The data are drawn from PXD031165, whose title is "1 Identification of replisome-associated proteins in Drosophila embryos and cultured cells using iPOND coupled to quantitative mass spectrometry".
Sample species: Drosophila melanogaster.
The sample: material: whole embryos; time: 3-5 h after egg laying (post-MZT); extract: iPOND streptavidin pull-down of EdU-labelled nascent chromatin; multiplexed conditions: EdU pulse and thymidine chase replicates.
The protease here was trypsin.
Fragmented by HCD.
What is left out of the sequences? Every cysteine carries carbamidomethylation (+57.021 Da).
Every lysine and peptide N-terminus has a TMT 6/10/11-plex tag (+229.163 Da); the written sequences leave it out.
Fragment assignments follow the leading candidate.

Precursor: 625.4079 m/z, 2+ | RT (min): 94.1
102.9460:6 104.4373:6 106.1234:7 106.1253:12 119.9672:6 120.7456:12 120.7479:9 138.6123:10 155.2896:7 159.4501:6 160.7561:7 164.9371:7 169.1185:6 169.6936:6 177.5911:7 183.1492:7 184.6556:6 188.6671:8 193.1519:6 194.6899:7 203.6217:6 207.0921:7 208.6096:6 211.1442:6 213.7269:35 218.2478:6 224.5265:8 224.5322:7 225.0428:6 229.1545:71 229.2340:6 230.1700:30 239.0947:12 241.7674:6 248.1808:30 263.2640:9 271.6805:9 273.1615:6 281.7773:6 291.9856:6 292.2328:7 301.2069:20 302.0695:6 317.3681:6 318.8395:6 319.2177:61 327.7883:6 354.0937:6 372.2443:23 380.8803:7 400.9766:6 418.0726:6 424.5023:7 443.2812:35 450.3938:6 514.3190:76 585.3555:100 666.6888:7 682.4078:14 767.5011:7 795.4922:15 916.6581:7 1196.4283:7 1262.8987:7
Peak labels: y2 +PL (229.1545), b1 +A (301.2069), b2 +A (372.2443), b3 +A (443.2812), b4 +A (514.3190), b5 +A (585.3555), b6 +P (682.4078), b7 +L (795.4922), y2-H2O (211.1442), a7 (767.5011), tag ion (230.1700)
What it could be:
#1 AAAAAPLIIPL	confident, 99%
Mods: only the fixed ones; Mass error: +0.3 ppm; Matched intensity: 45%; Neutral mass: 1248.801 Da; Peptide ends: one end was not made by the enzyme